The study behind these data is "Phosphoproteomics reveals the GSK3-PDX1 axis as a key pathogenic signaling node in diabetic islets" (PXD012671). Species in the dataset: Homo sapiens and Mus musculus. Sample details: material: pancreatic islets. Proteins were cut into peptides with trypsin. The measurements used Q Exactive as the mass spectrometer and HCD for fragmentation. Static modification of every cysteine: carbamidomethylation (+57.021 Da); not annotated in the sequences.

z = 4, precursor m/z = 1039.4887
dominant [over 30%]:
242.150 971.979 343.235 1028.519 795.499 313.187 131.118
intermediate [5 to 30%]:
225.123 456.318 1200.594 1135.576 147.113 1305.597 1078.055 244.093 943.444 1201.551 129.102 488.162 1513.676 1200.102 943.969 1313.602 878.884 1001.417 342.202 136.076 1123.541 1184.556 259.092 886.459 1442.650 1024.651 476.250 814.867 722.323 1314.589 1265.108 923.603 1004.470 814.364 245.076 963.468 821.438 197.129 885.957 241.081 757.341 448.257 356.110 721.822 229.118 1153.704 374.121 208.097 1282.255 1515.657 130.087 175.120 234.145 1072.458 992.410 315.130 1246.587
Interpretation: LQAYLEEHAEEEANEEDVLGDETEEEETKPIELPVK - confident, 99%
PTMs: none
Elemental formula: C178H276N42O72
Precursor mass error: +0.7 ppm
Explained intensity: 79%
Bonds covered: 21 of 35
Species: Homo sapiens
Measured neutral mass: 4153.926 Da
Identified fragments:
147.11  y1
343.24  y3
456.32  y4
795.50  y7
923.60  y8
1024.65  y9
821.44  y14 2+
885.96  y15 2+
971.98  y17 2+
1028.52  y18 2+
1078.06  y19 2+
1135.58  y20 2+
1200.10  y21 2+
242.15  b2
313.19  b3
476.25  b4
1184.56  b10
1313.60  b11
1442.65  b12
721.82  b12 2+
1513.68  b13
757.34  b13 2+
814.36  b14 2+
878.88  b15 2+
129.10  y1-H2O
130.09  y1-NH3
963.47  y17-NH3 2+
225.12  b2-NH3
992.41  b17-NH3 2+
448.26  a4
197.13  int PV
241.08  int EE-H2O
244.09  int NE
245.08  int ED
259.09  int EE
315.13  int EAN
356.11  int EED-H2O
374.12  int EED
488.16  int NEED
136.08  imm(Y)
722.32  b12 2+ isotope
814.87  b14 2+ isotope
886.46  y15 2+ isotope
1200.59  y21 2+ isotope